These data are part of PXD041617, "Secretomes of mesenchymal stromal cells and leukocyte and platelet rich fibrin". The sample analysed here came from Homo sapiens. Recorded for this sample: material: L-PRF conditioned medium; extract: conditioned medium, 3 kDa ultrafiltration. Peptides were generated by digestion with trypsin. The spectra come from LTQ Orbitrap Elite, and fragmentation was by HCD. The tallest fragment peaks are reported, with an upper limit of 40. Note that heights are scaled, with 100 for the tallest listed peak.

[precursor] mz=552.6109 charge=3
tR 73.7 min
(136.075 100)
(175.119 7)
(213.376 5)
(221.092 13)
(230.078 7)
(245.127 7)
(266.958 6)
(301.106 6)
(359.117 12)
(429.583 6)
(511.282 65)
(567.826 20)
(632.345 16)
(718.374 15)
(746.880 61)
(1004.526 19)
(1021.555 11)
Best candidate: YGGDEIPFSPYRVR (0.90)
Modifications: none
Chemical formula: C76H110N20O22
Error: +0.3 ppm
Protein's organism: Homo sapiens
Neutral mass: 1654.811 Da
Residues whose order the peaks leave open: G3-D4, P7-V13
Peaks accounted for:
(136.075 100) immonium Y
(175.119 7) y1
(213.376 5) ?
(221.092 13) b2
(230.078 7) internal-GGD
(245.127 7) internal-PF
(266.958 6) ?
(301.106 6) ?
(359.117 12) internal-GGDE
(429.583 6) ?
(511.282 65) y8 2+
(567.826 20) y9 2+
(632.345 16) y10 2+
(718.374 15) y12 2+
(746.880 61) y13 2+
(1004.526 19) y8-NH3
(1021.555 11) y8